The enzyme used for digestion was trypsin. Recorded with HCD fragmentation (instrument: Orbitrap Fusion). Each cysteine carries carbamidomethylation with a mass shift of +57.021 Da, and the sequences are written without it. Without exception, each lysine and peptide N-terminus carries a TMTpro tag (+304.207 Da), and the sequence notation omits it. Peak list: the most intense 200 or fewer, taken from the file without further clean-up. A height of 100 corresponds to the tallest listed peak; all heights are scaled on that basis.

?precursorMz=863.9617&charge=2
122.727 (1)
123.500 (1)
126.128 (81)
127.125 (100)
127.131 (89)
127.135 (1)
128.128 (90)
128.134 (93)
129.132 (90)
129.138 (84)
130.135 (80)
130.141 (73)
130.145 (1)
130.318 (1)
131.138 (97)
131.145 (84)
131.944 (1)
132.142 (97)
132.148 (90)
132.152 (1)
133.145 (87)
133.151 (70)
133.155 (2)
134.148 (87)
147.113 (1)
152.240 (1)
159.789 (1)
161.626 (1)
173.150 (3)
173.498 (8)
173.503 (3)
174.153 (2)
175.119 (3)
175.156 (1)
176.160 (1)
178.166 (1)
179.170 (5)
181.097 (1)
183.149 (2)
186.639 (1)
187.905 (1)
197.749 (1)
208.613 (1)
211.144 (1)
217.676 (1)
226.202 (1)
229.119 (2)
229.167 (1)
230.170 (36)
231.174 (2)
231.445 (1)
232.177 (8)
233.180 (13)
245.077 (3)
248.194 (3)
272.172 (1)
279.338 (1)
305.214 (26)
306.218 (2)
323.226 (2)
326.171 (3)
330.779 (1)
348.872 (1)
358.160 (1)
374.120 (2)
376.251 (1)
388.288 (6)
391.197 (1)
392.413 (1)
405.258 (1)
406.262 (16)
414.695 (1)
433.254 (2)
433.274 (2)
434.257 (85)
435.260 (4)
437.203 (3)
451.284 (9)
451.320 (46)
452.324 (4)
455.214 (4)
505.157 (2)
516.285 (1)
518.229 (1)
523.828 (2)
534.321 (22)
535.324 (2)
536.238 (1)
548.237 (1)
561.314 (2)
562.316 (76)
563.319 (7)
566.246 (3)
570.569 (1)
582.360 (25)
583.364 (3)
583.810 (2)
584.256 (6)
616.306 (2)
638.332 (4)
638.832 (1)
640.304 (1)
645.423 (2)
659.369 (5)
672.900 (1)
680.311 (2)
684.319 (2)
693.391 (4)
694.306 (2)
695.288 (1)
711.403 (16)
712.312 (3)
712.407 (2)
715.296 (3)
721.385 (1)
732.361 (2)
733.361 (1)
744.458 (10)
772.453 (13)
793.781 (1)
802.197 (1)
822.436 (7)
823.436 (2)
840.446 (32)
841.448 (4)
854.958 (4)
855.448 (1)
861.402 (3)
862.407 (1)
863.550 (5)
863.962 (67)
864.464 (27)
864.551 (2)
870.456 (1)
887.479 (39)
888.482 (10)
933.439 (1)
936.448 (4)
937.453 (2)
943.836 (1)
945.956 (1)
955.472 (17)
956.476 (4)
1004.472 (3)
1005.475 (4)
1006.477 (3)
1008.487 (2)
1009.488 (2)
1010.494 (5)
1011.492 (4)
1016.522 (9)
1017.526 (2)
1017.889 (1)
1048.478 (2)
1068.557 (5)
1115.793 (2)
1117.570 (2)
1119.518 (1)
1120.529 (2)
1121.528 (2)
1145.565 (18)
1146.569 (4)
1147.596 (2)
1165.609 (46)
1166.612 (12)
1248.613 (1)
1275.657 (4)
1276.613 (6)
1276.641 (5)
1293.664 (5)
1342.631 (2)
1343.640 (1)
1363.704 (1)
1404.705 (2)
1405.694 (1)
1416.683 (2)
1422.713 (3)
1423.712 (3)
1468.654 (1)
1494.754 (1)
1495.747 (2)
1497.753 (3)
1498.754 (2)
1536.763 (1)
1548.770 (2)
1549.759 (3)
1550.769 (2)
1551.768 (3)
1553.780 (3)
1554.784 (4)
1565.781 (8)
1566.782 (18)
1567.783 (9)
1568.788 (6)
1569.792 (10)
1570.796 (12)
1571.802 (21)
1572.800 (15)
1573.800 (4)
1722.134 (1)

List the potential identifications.
1) EQPLDEEMK [99%]

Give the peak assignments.
451.32 → y1 +K
582.36 → y2 +M
711.40 → y3 +E
840.45 → y4 +E
955.47 → y5 +D
1068.56 → y6 +L
1165.61 → y7 +P
1293.66 → y8 +Q
434.26 → b1 +E
562.32 → b2 +Q
659.37 → b3 +P
772.45 → b4 +L
887.48 → b5 +D
1016.52 → b6 +E
1145.57 → b7 +E
1276.61 → b8 +M
693.39 → y3-H2O
822.44 → y4-H2O
1147.60 → y7-H2O
1275.66 → y8-H2O
1276.64 → y8-NH3
638.33 → y8-H2O 2+
870.46 → b5-NH3
406.26 → a1
534.32 → a2
744.46 → a4
1117.57 → a7
1248.61 → a8
854.96 → precursor-H2O 2+
855.45 → precursor-NH3 2+
863.96 → precursor 2+
183.15 → internal PL-CO
211.14 → internal PL
229.12 → internal LD
245.08 → internal DE
326.17 → internal PLD
358.16 → internal LDE
374.12 → internal DEE
455.21 → internal PLDE
505.16 → internal DEEM
584.26 → internal PLDEE
715.30 → internal PLDEEM
305.21 → whole tag
126.13 → reporter
127.13 → reporter
127.13 → reporter
127.14 → reporter
128.13 → reporter
128.13 → reporter
129.13 → reporter
129.14 → reporter
130.14 → reporter
130.14 → reporter
130.15 → reporter
131.14 → reporter
131.15 → reporter
132.14 → reporter
132.15 → reporter
132.15 → reporter
133.15 → reporter
133.15 → reporter
133.16 → reporter
134.15 → reporter
306.22 → whole tag 13C
435.26 → b1 13C
452.32 → y1 13C
535.32 → a2 13C
563.32 → b2 13C
583.36 → y2 13C
638.83 → y8-H2O 2+ 13C
712.41 → y3 13C
823.44 → y4-H2O 13C
841.45 → y4 13C
864.46 → precursor 2+ 13C
888.48 → b5 13C
956.48 → y5 13C
1017.53 → b6 13C
1146.57 → b7 13C
1166.61 → y7 13C

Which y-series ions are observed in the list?
y1, y2, y3, y4, y5, y6, y7 and y8.

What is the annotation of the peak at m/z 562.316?
The signal at m/z 562.316 corresponds to b2, namely the first 2 residues (EQ), charge 1+.

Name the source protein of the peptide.
Sodium/potassium-transporting ATPase subunit alpha-3 (Atp1a3, P06687), residues 517 to 525.

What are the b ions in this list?
b1, b2, b3, b4, b5, b6, b7 and b8.